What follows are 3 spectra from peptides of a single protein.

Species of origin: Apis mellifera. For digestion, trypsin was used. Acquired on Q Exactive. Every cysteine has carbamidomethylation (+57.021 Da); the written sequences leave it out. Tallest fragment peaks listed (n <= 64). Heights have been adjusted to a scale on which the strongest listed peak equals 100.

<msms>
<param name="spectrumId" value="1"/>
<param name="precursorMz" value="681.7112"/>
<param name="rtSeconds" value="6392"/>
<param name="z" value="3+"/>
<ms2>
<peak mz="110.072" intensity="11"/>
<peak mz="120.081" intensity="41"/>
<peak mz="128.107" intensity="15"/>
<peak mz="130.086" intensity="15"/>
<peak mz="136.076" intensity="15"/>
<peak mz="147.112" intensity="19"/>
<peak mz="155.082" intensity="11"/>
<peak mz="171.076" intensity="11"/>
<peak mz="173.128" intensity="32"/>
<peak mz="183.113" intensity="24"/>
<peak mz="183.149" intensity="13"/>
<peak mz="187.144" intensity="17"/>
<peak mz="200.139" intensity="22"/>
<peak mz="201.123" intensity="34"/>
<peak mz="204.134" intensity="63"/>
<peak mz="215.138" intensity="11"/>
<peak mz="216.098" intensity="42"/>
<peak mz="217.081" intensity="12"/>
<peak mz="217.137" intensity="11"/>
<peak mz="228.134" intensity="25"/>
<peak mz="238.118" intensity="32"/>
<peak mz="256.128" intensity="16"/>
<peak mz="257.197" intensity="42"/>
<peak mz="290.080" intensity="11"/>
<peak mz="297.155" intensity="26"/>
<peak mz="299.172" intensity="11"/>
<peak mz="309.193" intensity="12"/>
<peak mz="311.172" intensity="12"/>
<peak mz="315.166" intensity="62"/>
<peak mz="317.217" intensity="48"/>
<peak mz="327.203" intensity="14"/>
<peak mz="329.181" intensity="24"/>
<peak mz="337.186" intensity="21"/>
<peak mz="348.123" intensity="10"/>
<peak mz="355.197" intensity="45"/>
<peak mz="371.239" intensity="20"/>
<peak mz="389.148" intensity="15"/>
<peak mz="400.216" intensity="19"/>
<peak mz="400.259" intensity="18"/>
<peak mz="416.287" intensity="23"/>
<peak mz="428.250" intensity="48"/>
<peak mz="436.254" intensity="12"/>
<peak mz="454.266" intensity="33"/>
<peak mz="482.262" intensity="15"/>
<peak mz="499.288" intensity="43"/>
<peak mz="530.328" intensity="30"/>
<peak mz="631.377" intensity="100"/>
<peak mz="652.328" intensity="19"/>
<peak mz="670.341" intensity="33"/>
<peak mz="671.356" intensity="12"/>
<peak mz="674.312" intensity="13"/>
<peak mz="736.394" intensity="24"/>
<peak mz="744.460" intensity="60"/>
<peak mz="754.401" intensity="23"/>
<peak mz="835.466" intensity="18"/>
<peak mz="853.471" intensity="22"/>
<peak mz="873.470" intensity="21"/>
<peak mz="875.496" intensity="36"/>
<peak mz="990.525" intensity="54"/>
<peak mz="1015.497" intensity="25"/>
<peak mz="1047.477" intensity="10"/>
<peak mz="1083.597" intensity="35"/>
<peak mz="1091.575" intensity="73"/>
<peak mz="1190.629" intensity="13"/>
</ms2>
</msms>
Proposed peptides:
  VTNIAPGTVVTDMITNVLGK (prob. 0.99)
Ions assigned: 130.086 [y1-NH3+], 147.112 [y1+], 155.082 [int. PG], 173.128 [a2+], 183.113 [b2-H2O+], 187.144 [int. IT-CO], 200.139 [int. NI-CO], 201.123 [b2+], 204.134 [y2+], 215.138 [int. IT], 216.098 [int. TN], 217.081 [int. TD], 228.134 [int. NI], 238.118 [int. PGT-H2O], 256.128 [int. PGT], 297.155 [b3-H2O+], 299.172 [int. NIA], 311.172 [int. TNI-H2O], 315.166 [b3+], 317.217 [y3+], 327.203 [int. NVL], 329.181 [int. TNI], 348.123 [int. TDM], 355.197 [int. PGTV], 400.216 [int. TNIA], 416.287 [y4+], 428.250 [b4+], 454.266 [int. PGTVV], 482.262 [b5-NH3+], 499.288 [b5+], 530.328 [y5+], 631.377 [y6+], 736.394 [b8-H2O+], 744.460 [y7+], 754.401 [b8+], 835.466 [b9-H2O+], 853.471 [b9+], 875.496 [y8+], 990.525 [y9+], 1091.575 [y10+]

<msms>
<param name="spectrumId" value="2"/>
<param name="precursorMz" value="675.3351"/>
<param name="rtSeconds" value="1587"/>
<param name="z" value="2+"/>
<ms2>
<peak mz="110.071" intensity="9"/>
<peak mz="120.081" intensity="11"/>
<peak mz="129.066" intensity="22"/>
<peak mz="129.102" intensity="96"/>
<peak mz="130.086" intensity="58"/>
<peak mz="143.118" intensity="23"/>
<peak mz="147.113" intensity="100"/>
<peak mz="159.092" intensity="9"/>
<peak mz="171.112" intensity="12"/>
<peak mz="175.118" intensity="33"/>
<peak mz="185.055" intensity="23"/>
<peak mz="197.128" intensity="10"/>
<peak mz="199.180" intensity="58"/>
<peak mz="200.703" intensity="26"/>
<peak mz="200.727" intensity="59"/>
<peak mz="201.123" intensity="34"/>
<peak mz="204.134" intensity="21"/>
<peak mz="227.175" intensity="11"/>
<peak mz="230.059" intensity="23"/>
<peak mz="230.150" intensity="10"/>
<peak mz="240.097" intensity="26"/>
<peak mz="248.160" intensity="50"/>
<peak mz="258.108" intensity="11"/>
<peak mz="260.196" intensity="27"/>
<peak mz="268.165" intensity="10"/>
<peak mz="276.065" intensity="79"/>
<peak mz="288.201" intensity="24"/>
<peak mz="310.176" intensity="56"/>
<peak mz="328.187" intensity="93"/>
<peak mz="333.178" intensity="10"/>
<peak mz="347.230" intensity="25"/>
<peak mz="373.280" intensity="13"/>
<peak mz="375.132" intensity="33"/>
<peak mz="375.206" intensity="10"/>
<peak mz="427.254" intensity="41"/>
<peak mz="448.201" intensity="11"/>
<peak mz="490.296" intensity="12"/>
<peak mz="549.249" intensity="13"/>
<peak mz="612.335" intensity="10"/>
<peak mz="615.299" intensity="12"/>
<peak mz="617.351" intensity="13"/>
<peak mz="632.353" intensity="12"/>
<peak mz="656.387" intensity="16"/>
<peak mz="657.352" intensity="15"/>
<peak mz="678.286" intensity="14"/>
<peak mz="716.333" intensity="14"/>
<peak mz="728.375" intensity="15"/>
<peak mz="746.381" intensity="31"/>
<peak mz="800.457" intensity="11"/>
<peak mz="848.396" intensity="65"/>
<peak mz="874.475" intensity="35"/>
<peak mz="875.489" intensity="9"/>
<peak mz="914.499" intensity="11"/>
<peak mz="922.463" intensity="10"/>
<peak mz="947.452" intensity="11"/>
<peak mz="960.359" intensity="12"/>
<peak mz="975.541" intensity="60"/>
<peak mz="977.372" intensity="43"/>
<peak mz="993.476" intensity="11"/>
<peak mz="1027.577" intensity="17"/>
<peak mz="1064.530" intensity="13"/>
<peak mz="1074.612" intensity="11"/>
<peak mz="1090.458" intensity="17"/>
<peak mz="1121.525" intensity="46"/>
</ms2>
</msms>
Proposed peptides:
  CDVTKEEDILK (prob. 0.99)
Ions assigned: 129.102 [y1-H2O+], 130.086 [y1-NH3+], 147.113 [y1+], 260.196 [y2+], 276.065 [b2+], 373.280 [y3+], 375.132 [b3+], 617.351 [y5+], 728.375 [y6-H2O+], 746.381 [y6+], 874.475 [y7+], 960.359 [b8-NH3+], 975.541 [y8+], 977.372 [b8+], 1074.612 [y9+], 1090.458 [b9+]

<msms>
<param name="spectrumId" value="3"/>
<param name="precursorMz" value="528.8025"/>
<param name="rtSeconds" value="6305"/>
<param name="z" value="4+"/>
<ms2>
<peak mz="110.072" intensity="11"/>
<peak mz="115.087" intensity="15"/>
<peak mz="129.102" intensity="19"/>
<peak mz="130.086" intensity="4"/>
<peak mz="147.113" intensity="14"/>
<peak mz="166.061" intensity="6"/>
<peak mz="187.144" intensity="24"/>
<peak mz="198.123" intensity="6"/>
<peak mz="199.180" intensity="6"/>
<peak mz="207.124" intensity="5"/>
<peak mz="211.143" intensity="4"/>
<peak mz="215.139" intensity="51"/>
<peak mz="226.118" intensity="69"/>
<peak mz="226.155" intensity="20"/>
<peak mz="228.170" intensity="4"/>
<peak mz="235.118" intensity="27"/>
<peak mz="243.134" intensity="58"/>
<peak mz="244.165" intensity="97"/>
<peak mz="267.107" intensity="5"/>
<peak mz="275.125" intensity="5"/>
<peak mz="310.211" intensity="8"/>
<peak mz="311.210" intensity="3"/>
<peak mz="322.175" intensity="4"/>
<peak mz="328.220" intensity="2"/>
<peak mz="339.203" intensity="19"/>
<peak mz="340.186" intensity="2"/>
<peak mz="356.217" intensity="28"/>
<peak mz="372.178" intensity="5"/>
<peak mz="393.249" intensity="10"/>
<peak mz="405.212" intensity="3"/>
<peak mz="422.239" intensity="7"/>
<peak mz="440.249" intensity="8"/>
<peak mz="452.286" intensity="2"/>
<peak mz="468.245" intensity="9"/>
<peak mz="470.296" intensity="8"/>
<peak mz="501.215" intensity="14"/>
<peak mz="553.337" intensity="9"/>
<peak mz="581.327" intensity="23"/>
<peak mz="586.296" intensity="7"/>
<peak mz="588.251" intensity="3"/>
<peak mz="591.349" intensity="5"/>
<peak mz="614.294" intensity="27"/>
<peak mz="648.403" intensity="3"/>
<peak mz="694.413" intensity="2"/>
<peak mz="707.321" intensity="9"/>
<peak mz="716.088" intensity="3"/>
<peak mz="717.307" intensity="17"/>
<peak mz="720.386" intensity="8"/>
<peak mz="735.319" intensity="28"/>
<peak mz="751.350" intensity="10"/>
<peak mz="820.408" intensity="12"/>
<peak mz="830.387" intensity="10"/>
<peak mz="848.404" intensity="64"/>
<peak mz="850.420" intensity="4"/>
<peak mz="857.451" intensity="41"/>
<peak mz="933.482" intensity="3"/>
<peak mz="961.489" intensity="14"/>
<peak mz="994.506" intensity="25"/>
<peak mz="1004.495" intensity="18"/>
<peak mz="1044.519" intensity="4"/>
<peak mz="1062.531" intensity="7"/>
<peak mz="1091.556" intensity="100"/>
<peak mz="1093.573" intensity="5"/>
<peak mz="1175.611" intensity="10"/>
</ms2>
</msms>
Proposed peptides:
  IEIPQITLIPHHESFIPK (prob. 0.99)
Ions assigned: 110.072 [imm. H], 129.102 [y1-H2O+], 130.086 [y1-NH3+], 147.113 [y1+], 198.123 [int. PQ-CO], 207.124 [int. PH-CO], 211.143 [int. IP], 215.139 [a2+], 226.118 [int. PQ], 226.155 [y2-H2O+], 235.118 [int. PH], 243.134 [b2+], 244.165 [y2+], 267.107 [int. HE], 275.125 [int. HH], 322.175 [int. EIP-H2O], 328.220 [a3+], 339.203 [int. IPQ], 340.186 [int. EIP], 356.217 [b3+], 372.178 [int. PHH], 440.249 [int. PQIT], 452.286 [int. IPQI], 468.245 [int. EIPQ], 553.337 [a5+], 581.327 [b5+], 588.251 [int. PHHES], 591.349 [y5+], 694.413 [b6+], 720.386 [y6+], 735.319 [int. PHHESF], 857.451 [y7+], 994.506 [y8+], 1091.556 [y9+]

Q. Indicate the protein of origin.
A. Farnesol dehydrogenase (LOC412458, A0A7M7MPK3).

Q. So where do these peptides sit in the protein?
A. CDVTKEEDILK (60-70), VTNIAPGTVVTDMITNVLGK (184-203), IEIPQITLIPHHESFIPK (232-249).

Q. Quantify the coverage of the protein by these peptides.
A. They cover 49 of 266 residues (18%).